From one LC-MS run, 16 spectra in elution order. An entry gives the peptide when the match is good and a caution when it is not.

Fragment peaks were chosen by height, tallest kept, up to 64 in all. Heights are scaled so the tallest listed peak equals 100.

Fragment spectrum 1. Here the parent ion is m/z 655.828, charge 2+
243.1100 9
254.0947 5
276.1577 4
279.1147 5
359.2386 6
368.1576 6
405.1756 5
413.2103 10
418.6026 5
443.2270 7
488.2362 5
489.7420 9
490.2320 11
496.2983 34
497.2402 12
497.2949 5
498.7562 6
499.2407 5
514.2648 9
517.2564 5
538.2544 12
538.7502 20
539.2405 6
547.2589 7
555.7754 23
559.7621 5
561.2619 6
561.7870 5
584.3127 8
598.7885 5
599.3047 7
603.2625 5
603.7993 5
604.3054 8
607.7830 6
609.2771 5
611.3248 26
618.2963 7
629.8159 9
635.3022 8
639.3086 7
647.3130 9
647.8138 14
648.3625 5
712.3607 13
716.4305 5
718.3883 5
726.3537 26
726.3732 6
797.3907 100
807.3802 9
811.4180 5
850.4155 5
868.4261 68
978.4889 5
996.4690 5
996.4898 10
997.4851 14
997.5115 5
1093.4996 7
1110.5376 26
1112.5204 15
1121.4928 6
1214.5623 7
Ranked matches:
  SLNQAADDHALR	99%
Theoretical neutral mass: 1309.6375 Da
Share of listed intensity explained: 61%
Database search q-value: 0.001
Species: Homo sapiens
Termini: one end was not made by the enzyme
Peak labels: internal-NQ = 243.1100; y3+ = 359.2386; b4+ = 443.2270; y9-H2O++ = 489.7420; y9-NH3++ = 490.2320; y4+ = 496.2983; b5-NH3+ = 497.2402; y9++ = 498.7562; b5+ = 514.2648; y10-NH3++ = 547.2589; y10++ = 555.7754; b11-H2O++ = 559.7621; y11-NH3++ = 603.7993; y5+ = 611.3248; p-NH3++ = 647.3130; p-NH3++ isotope = 647.8138; y6+ = 726.3537; y7+ = 797.3907; y8-H2O+ = 850.4155; y8+ = 868.4261; y9-H2O+ = 978.4889; y9+ = 996.4898; y10-NH3+ = 1093.4996; y10+ = 1110.5376

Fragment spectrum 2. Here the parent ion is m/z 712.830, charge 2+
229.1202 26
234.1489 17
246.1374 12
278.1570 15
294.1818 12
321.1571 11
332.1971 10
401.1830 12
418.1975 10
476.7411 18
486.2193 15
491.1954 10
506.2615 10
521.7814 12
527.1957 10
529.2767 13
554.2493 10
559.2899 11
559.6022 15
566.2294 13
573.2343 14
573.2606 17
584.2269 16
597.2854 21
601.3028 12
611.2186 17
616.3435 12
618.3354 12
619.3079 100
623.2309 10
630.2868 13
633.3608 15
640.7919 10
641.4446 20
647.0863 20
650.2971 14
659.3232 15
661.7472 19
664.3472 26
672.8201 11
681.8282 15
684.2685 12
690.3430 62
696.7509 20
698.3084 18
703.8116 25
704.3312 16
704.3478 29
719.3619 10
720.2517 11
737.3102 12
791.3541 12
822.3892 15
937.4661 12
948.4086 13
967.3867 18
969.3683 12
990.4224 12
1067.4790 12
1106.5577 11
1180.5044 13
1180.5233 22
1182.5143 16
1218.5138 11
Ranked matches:
  LMSSGQMAPSSSNK	80%
Peak labels: b4-H2O+ = 401.1830; y4-NH3+ = 418.1975; y6-H2O+ = 601.3028; y6+ = 619.3079; y7+ = 690.3430; p-H2O++ = 703.8116; b10+ = 990.4224; y12+ = 1180.5233

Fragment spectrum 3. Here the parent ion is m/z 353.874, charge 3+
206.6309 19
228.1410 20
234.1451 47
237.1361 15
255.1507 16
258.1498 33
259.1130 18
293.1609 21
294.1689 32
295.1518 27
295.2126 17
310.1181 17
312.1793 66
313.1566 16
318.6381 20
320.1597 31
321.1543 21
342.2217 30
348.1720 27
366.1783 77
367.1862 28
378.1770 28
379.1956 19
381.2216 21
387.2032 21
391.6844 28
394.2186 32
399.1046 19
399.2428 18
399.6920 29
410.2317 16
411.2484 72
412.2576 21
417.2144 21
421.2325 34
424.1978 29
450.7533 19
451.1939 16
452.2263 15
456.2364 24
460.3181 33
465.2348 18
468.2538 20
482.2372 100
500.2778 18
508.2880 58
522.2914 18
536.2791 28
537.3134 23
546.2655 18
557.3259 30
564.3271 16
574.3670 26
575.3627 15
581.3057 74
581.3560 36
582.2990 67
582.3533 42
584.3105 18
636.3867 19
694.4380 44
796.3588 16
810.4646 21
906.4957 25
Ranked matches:
  LHDLGIVHR	98%
Theoretical neutral mass: 1058.5985 Da
Share of listed intensity explained: 28%
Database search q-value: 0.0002
Species: Homo sapiens
Termini: one end was not made by the enzyme
Peak labels: y2-H2O+ = 294.1689; y2-NH3+ = 295.1518; y2+ = 312.1793; b3-H2O+ = 348.1720; b3+ = 366.1783; y3-NH3+ = 394.2186; y3+ = 411.2484; a5+ = 508.2880; b5+ = 536.2791; y5-NH3+ = 564.3271; y5+ = 581.3560; y6+ = 694.4380

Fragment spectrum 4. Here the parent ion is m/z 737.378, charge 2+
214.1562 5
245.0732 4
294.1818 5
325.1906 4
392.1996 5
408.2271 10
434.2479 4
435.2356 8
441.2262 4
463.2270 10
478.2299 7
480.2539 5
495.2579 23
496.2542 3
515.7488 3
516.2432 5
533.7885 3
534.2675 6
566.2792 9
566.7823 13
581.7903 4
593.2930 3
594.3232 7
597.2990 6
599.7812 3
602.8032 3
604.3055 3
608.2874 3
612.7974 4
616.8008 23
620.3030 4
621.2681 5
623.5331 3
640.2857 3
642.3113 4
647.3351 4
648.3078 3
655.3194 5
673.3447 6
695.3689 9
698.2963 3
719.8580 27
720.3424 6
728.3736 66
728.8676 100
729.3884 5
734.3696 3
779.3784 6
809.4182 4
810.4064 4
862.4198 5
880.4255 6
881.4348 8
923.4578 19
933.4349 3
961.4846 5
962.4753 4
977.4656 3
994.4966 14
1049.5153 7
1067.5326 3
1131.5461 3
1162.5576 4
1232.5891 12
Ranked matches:
  QITHANNTVSNFK	99%
Theoretical neutral mass: 1472.7372 Da
Share of listed intensity explained: 72%
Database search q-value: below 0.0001
Species: Homo sapiens
Termini: one end was not made by the enzyme
Peak labels: a2+ = 214.1562; y2+ = 294.1818; b3-H2O+ = 325.1906; y3+ = 408.2271; b4-NH3+ = 463.2270; y4-NH3+ = 478.2299; b4+ = 480.2539; y4+ = 495.2579; b5-NH3+ = 534.2675; y10++ = 566.2792; b11-H2O++ = 581.7903; y5+ = 594.3232; y11-NH3++ = 608.2874; y11++ = 616.8008; b6-H2O+ = 647.3351; b6-NH3+ = 648.3078; b12-H2O++ = 655.3194; y12++ = 673.3447; y6+ = 695.3689; p-H2O++ = 728.3736; p-NH3++ = 728.8676; b7+ = 779.3784; y7+ = 809.4182; b8-H2O+ = 862.4198; b8+ = 880.4255; y8+ = 923.4578; b9-H2O+ = 961.4846; b9-NH3+ = 962.4753; y9-NH3+ = 977.4656; y9+ = 994.4966; b10-NH3+ = 1049.5153; y10+ = 1131.5461; b11-H2O+ = 1162.5576; y11+ = 1232.5891

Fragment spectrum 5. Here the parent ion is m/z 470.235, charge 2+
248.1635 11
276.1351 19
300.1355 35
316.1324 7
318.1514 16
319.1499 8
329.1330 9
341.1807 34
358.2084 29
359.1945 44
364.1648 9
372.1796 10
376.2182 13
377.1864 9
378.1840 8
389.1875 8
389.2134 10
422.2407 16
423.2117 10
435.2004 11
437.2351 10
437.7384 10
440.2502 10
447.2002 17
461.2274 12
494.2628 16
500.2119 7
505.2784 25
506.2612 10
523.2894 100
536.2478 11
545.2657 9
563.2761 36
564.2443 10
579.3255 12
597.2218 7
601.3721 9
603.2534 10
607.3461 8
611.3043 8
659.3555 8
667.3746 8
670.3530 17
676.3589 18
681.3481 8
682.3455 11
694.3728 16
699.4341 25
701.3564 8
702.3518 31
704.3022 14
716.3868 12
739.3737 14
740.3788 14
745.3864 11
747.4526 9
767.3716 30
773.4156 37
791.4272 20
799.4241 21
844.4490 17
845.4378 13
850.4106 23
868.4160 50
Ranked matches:
  AES[-18.0106]FFQTK	80%
  AE[-18.0106]SFFQTK	5%
Species: Homo sapiens
Peak labels (best match): y2+ = 248.1635; y3-H2O+ = 358.2084; y3-NH3+ = 359.1945; internal-S[-18.0106]FF = 364.1648; y3+ = 376.2182; p-H2O++ = 461.2274; y4-H2O+ = 505.2784; y4-NH3+ = 506.2612; y4+ = 523.2894; a5+ = 536.2478; b5+ = 564.2443; y5+ = 670.3530; y6+ = 739.3737; y7-H2O+ = 850.4106; y7+ = 868.4160

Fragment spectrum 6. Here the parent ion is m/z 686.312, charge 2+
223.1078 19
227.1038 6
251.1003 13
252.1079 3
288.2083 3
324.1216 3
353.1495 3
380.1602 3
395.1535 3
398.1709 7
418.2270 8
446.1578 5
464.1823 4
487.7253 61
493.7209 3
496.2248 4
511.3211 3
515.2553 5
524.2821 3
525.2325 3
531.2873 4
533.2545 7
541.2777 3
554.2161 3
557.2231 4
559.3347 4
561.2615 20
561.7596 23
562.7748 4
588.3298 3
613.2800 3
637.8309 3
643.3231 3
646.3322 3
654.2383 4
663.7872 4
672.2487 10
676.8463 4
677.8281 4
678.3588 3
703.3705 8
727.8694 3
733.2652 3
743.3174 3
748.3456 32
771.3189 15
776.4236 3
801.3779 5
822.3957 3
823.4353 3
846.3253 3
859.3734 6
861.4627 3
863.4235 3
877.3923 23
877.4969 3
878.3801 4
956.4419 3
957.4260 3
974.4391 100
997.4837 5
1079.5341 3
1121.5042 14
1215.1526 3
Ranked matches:
  SYFPESQN[+0.9840]DVGK	98%
Theoretical neutral mass: 1370.5990 Da
Share of listed intensity explained: 69%
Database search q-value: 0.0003
Species: Homo sapiens
Peak labels: a2+ = 223.1078; internal-PE = 227.1038; b2+ = 251.1003; b3-H2O+ = 380.1602; b3+ = 398.1709; y4+ = 418.2270; y9++ = 487.7253; y5-H2O+ = 515.2553; y5+ = 533.2545; y10++ = 561.2615; y10++ isotope = 561.7596; internal-PESQN[+0.9840]D = 672.2487; y7+ = 748.3456; y8-H2O+ = 859.3734; y8+ = 877.3923; y9-H2O+ = 956.4419; y9-NH3+ = 957.4260; y9+ = 974.4391; y10+ = 1121.5042

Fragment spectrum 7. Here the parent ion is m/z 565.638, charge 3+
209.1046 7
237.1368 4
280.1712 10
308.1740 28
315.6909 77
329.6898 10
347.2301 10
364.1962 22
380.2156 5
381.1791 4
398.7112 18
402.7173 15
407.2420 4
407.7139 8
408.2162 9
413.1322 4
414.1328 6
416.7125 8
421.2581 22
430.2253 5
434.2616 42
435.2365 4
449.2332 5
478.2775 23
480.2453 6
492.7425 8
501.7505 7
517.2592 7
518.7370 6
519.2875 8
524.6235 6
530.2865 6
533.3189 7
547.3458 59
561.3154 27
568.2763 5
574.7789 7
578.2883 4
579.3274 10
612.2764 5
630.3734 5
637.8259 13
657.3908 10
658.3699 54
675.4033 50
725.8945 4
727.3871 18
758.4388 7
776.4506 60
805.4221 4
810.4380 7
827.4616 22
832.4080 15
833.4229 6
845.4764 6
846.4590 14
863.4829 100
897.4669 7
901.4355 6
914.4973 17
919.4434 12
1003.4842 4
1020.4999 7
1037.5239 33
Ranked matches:
  AHVIGT[-18.0106]PC[+71.0371]STQISSLK	70%
Peak labels: b2+ = 209.1046; internal-HV = 237.1368; b3+ = 308.1740; b7++ = 329.6898; y3+ = 347.2301; y7-NH3++ = 380.2156; internal-HVIG = 407.2420; b8++ = 416.7125; b4+ = 421.2581; y4+ = 434.2616; b5+ = 478.2775; b10-H2O++ = 501.7505; a6+ = 533.3189; y5+ = 547.3458; b6+ = 561.3154; b11++ = 574.7789; a7+ = 630.3734; y12++ = 637.8259; y6-H2O+ = 657.3908; b7+ = 658.3699; y6+ = 675.4033; y7-H2O+ = 758.4388; y7+ = 776.4506; b8+ = 832.4080; y8-H2O+ = 845.4764; y8-NH3+ = 846.4590; y8+ = 863.4829; b9-H2O+ = 901.4355; b9+ = 919.4434; b10+ = 1020.4999; y9+ = 1037.5239

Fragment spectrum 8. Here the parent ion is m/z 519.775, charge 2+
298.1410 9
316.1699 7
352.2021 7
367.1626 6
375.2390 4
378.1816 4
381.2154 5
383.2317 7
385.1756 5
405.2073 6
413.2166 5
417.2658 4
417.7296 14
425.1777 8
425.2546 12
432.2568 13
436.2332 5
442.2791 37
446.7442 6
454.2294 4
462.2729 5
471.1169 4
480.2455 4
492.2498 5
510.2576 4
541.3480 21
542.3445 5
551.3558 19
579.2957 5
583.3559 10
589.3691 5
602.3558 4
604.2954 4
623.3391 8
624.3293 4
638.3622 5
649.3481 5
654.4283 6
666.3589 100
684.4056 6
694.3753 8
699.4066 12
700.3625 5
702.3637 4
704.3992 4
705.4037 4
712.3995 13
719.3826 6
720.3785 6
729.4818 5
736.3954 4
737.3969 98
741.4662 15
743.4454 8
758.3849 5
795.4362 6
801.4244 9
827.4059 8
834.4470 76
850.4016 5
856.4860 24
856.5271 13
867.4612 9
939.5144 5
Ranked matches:
  GFPAFSGISR	99%
Theoretical neutral mass: 1037.5294 Da
Share of listed intensity explained: 42%
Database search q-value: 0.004
Species: Homo sapiens
Termini: one end was not made by the enzyme
Peak labels: y3+ = 375.2390; y8++ = 417.7296; y4+ = 432.2568; y6+ = 666.3589; y7-H2O+ = 719.3826; y7-NH3+ = 720.3785; y7+ = 737.3969; y8+ = 834.4470

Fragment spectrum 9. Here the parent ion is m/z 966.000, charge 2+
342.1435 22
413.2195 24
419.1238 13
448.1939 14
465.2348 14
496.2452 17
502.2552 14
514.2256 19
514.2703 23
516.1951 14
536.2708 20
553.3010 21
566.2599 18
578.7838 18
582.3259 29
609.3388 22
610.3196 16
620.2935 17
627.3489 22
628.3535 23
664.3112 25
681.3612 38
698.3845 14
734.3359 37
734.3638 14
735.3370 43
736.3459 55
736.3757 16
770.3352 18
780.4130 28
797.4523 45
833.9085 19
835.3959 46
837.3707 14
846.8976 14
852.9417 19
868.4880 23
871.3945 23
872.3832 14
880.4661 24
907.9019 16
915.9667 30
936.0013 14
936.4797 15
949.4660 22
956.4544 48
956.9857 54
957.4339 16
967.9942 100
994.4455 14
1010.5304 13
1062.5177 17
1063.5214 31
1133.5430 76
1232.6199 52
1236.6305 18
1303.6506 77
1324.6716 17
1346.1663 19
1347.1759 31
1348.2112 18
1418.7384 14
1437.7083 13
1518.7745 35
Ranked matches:
  VQNATLAVANITNADSATR picked at isotope +1	90%
Theoretical neutral mass: 1928.9916 Da
Share of listed intensity explained: 47%
Species: Homo sapiens
Peak labels: b4+ = 413.2195; b5-H2O+ = 496.2452; b5+ = 514.2703; b6-H2O+ = 609.3388; b6-NH3+ = 610.3196; y6+ = 620.2935; b6+ = 627.3489; b6+ isotope = 628.3535; b7-NH3+ = 681.3612; b7+ = 698.3845; y7+ = 734.3359; y7+ isotope = 735.3370; b8-NH3+ = 780.4130; b8+ = 797.4523; y8+ = 835.3959; b9+ = 868.4880; y18++ = 915.9667; p-NH3++ = 956.9857; y10+ = 1062.5177; y10+ isotope = 1063.5214; y11+ = 1133.5430; y12+ = 1232.6199; y13+ = 1303.6506

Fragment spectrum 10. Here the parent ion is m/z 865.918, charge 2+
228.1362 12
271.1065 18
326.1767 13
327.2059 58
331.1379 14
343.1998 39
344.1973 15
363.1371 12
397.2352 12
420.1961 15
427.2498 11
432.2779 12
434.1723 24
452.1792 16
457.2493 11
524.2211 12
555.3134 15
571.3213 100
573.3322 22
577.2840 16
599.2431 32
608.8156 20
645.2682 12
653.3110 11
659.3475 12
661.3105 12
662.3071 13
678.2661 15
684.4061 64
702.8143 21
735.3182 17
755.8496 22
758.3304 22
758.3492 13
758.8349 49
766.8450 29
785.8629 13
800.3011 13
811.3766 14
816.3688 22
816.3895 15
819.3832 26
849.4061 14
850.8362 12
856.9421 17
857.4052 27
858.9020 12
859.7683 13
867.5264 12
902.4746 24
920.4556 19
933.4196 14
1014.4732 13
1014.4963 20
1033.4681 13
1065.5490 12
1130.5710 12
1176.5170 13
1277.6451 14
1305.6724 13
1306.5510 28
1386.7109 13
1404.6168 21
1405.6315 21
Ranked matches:
  VVQVENENHC[+71.0371]DFVK	60%
Peak labels: b3+ = 327.2059; b5+ = 555.3134; y11++ = 702.8143; y12-NH3++ = 758.3304; y12++ = 766.8450; y13++ = 816.3688; y6+ = 819.3832; p-NH3++ = 857.4052; y7+ = 933.4196; y9+ = 1176.5170; y11+ = 1404.6168; y11+ isotope = 1405.6315

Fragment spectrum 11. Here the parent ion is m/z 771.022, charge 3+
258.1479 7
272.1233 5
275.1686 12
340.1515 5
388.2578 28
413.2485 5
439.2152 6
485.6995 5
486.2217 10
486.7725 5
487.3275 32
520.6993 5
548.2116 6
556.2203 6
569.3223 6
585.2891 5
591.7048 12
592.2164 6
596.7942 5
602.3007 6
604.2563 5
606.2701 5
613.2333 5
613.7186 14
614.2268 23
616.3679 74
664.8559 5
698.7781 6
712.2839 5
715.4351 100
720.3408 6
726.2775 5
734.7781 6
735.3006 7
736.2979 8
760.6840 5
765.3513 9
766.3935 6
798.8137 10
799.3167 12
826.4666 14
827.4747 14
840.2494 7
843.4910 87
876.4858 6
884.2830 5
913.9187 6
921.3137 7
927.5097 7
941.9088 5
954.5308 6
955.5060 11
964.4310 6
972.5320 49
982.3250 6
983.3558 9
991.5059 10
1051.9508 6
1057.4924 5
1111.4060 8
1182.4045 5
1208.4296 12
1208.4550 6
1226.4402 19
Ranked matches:
  EAALTSEEVGADLEQVEVLQK with an iron(III) ion in place of three protons (+52.911 Da) (unlocalised)	90%
Species: Homo sapiens
Peak labels: y2-NH3+ = 258.1479; b3+ = 272.1233; y2+ = 275.1686; y3+ = 388.2578; y7-H2O++ = 413.2485; internal-DLEQ = 486.2217; y8++ = 486.7725; y4+ = 487.3275; y5+ = 616.3679; y12++ = 664.8559; y6+ = 715.4351; p-NH3+++ = 765.3513; y7-NH3+ = 826.4666; y7-NH3+ isotope = 827.4747; y7+ = 843.4910; b8+ = 884.2830; y8-H2O+ = 954.5308; y8-NH3+ = 955.5060; y8+ = 972.5320; b9+ = 983.3558; b11+ = 1111.4060; b12-H2O+ = 1208.4296; b12+ = 1226.4402

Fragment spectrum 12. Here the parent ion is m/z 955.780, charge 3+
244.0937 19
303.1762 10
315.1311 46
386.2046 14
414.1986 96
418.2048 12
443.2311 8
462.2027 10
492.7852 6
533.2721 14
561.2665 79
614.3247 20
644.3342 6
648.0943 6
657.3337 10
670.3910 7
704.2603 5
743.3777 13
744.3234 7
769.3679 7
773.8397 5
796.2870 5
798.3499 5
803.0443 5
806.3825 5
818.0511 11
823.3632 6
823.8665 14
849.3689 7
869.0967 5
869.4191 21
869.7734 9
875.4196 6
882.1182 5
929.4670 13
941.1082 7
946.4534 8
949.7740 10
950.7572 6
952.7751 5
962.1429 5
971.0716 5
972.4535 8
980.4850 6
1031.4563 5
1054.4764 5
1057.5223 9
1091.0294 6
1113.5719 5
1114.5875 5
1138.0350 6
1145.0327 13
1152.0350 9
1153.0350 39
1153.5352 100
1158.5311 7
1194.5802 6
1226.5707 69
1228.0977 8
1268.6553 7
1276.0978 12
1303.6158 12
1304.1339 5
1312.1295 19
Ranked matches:
  DQAVFPQNGLVVSSVDVQSVEPVDQR with an iron(III) ion in place of three protons (+52.911 Da); the site is not settled	40%
Peak labels: b2+ = 244.0937; y2+ = 303.1762; b3+ = 315.1311; a4+ = 386.2046; b4+ = 414.1986; y3+ = 418.2048; a5+ = 533.2721; b5+ = 561.2665; y5+ = 614.3247; y6+ = 743.3777; y8+ = 929.4670; p-H2O+++ = 949.7740; y19-H2O++ = 1031.4563; y9+ = 1057.5223; y21++ = 1153.0350; y21++ isotope = 1153.5352; y22++ = 1226.5707; b12+ = 1268.6553; y23++ = 1276.0978

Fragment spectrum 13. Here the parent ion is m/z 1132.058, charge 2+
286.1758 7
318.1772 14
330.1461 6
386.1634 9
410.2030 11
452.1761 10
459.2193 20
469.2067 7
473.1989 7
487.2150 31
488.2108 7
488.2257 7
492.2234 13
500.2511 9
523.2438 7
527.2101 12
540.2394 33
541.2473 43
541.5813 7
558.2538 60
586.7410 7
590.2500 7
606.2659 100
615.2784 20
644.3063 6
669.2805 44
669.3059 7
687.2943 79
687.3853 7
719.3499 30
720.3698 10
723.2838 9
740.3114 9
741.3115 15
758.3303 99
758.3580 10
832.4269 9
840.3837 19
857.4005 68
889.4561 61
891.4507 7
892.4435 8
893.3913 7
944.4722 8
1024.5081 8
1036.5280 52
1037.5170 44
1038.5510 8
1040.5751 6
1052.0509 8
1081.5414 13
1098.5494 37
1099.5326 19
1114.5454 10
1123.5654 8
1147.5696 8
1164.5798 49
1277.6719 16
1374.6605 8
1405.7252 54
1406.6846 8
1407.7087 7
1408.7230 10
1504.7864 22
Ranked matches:
  [+43.0058]-TANGTAEAVQIQFGLINC[+71.0371]GNK	75%
Peak labels: y3+ = 318.1772; b3+ = 330.1461; b5+ = 488.2108; y4+ = 492.2234; y5+ = 606.2659; y6+ = 719.3499; b8-H2O+ = 741.3115; y7+ = 832.4269; b9-H2O+ = 840.3837; y8+ = 889.4561; y19++ = 1024.5081; y9+ = 1036.5280; b11-H2O+ = 1081.5414; b11+ = 1099.5326; y10-NH3+ = 1147.5696; y10+ = 1164.5798; y11+ = 1277.6719; b13+ = 1374.6605; y12+ = 1405.7252; y13+ = 1504.7864

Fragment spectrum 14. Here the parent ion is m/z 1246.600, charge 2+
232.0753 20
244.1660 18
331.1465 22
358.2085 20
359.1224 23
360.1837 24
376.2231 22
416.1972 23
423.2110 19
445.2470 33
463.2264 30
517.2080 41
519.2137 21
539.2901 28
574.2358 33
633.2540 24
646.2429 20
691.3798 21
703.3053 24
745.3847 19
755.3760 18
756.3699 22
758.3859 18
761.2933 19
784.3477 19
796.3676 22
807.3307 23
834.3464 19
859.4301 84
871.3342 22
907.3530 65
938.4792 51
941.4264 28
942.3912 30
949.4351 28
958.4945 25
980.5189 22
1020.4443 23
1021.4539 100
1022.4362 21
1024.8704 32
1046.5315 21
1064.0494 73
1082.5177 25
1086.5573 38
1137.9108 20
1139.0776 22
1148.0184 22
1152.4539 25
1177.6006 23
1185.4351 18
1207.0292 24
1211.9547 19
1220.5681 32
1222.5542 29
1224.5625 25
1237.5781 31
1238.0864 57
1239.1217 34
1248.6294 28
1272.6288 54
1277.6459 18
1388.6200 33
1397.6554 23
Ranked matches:
  C[+71.0371]GVADGEGFLSIWQVNQTASNPK	99%
Theoretical neutral mass: 2491.1802 Da
Share of listed intensity explained: 36%
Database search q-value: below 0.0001
Species: Homo sapiens
Peak labels: b2+ = 232.0753; y2+ = 244.1660; b3+ = 331.1465; y3+ = 358.2085; internal-DGEG = 359.1224; y4+ = 445.2470; b5+ = 517.2080; b6+ = 574.2358; y7+ = 745.3847; y8+ = 859.4301; b9+ = 907.3530; y9+ = 958.4945; b10+ = 1020.4443; y10+ = 1086.5573; b12+ = 1220.5681; p-H2O++ = 1237.5781; p-NH3++ = 1238.0864; y11+ = 1272.6288; b13-H2O+ = 1388.6200

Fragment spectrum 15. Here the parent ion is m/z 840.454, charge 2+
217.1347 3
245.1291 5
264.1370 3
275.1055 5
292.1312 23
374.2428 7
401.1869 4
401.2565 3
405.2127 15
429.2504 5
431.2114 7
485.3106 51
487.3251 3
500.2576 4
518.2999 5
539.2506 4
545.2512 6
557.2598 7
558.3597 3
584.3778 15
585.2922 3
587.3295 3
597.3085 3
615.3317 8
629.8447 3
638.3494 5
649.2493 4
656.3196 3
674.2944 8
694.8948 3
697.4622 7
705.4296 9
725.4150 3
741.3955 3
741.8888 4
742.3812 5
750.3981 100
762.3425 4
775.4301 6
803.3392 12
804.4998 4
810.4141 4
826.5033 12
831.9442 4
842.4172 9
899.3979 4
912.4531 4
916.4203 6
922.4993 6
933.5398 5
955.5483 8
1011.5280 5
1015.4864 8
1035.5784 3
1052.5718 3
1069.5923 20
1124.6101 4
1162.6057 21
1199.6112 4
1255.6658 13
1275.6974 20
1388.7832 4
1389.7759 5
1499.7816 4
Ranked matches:
  YQILNN[+0.9840]EVFAILNK	60%
  YQILN[+0.9840]NEVFAILNK	40%
Species: Homo sapiens
Peak labels (best match): a2+ = 264.1370; b2-NH3+ = 275.1055; b2+ = 292.1312; y3+ = 374.2428; b3+ = 405.2127; y4+ = 487.3251; b4+ = 518.2999; y5+ = 558.3597; y11-NH3++ = 629.8447; y11++ = 638.3494; y12++ = 694.8948; y6+ = 705.4296; y13-NH3++ = 750.3981; y7+ = 804.4998; p-NH3++ = 831.9442; y8+ = 933.5398; y10+ = 1162.6057; y11+ = 1275.6974; y12+ = 1388.7832; y12+ isotope = 1389.7759

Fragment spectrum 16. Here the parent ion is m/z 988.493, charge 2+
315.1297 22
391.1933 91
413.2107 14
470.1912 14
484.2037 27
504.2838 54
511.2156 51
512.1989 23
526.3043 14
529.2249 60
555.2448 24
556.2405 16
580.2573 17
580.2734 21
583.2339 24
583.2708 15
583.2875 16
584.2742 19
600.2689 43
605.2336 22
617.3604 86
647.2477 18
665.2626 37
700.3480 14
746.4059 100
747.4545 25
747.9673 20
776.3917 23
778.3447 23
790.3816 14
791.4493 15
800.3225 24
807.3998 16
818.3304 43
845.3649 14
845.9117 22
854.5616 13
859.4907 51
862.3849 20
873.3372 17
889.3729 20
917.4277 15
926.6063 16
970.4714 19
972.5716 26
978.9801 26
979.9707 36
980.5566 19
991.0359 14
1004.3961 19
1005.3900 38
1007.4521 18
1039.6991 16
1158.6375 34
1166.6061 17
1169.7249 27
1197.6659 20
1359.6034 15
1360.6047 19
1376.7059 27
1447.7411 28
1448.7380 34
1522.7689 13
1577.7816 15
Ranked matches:
  DGLNEAW[+31.9898]ADLLELIDTR	90%
Theoretical neutral mass: 1974.9534 Da
Share of listed intensity explained: 52%
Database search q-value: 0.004
Species: Homo sapiens
Peak labels: internal-NEA = 315.1297; y3+ = 391.1933; b5-H2O+ = 511.2156; b5-NH3+ = 512.1989; b5+ = 529.2249; b6-NH3+ = 583.2339; b6+ = 600.2689; y5+ = 617.3604; y6+ = 746.4059; b7-H2O+ = 800.3225; b7+ = 818.3304; y14++ = 845.9117; y7+ = 859.4907; b8+ = 889.3729; y8+ = 972.5716; p-NH3++ = 979.9707; b9+ = 1004.3961; y10+ = 1158.6375; b12+ = 1359.6034; b12+ isotope = 1360.6047; y11+ = 1376.7059; y12+ = 1447.7411; y12+ isotope = 1448.7380

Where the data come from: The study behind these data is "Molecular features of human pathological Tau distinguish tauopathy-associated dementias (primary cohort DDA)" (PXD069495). Taxon: Homo sapiens. Conditions of this sample: material: cerebral cortex; clinical group: chronic traumatic encephalopathy; extract: sarkosyl-insoluble fraction. enzyme=trypsin. Note that the instrument was timsTOF Pro.